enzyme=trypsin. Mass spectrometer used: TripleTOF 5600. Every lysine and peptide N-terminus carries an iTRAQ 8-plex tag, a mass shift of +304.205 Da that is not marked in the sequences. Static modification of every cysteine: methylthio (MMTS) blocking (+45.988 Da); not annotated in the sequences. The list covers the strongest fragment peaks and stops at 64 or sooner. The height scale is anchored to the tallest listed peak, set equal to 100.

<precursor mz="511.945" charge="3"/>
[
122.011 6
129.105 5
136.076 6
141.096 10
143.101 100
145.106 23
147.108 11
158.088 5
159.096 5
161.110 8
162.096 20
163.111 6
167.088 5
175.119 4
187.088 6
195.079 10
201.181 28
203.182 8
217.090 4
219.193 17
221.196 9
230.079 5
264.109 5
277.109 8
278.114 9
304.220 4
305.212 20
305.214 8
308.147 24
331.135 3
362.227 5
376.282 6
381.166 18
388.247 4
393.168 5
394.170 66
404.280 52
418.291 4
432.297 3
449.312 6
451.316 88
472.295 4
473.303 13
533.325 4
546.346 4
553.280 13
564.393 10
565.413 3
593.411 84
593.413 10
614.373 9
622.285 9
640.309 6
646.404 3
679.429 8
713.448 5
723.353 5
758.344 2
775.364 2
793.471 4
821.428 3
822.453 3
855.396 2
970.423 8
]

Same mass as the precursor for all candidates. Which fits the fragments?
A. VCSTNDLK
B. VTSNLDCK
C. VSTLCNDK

It's A: VCSTNDLK. Series b and y, matched ions: 9 for A, 2 for B and 2 for C.

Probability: 99%
Ion assignments: 305.212 tag ion, 376.282 a_1, 404.280 b_1, 451.316 y_1, 553.280 b_2, 564.393 y_2, 640.309 b_3, 679.429 y_3, 723.353 b_4-H2O, 793.471 y_4, 855.396 b_5, 970.423 b_6